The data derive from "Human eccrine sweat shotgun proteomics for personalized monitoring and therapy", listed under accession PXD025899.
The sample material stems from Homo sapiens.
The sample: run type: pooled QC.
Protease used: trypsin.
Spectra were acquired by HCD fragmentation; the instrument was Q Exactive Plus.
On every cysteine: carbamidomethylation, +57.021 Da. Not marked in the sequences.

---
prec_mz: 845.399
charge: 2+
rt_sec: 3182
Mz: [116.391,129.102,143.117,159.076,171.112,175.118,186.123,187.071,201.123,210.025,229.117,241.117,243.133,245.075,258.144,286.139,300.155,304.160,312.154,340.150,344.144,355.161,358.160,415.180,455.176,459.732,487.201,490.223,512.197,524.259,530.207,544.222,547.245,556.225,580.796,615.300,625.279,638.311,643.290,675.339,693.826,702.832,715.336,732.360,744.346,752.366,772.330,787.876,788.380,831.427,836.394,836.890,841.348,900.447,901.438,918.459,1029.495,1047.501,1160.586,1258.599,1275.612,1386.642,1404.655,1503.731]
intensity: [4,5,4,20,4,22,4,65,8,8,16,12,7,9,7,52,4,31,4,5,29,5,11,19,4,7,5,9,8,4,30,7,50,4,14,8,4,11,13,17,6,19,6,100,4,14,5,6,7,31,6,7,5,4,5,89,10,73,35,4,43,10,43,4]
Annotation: 175.118: y1 | 304.160: y2 | 490.223: y4 | 547.245: y5 | 675.339: y6 | 732.360: y7 | 831.427: y8 | 918.459: y9 | 459.732: y9²⁺ | 1047.501: y10 | 524.259: y10²⁺ | 1160.586: y11 | 580.796: y11²⁺ | 1275.612: y12 | 638.311: y12²⁺ | 1404.655: y13 | 702.832: y13²⁺ | 1503.731: y14 | 752.366: y14²⁺ | 787.876: y15²⁺ | 187.071: b2 | 286.139: b3 | 415.180: b4 | 530.207: b5 | 643.290: b6 | 772.330: b7 | 1386.642: b14 | 693.826: b14²⁺ | 715.336: y7-NH3 | 900.447: y9-H2O | 901.438: y9-NH3 | 1029.495: y10-H2O | 512.197: b5-H2O | 625.279: b6-H2O | 841.348: b8-H2O | 159.076: a2 | 258.144: a3 | 615.300: a6 | 836.394: prec-H2O²⁺ | 836.890: prec-NH3²⁺ | 143.117: int. AV-CO | 171.112: int. AV | 186.123: int. GK | 201.123: int. VE-CO | 229.117: int. VE | 243.133: int. LE | 245.075: int. ED | 300.155: int. AVE | 340.150: int. EDL-H2O | 344.144: int. VED | 358.160: int. EDL | 487.201: int. EDLE | 788.380: y15²⁺ M+1
Sequence: DAVEDLESVGKGGEER (confidence 0.99)
PTMs: none; Monoisotopic mass: 1688.7853 Da; Cleavages seen: 14 of 15; Measured neutral mass: 1688.783 Da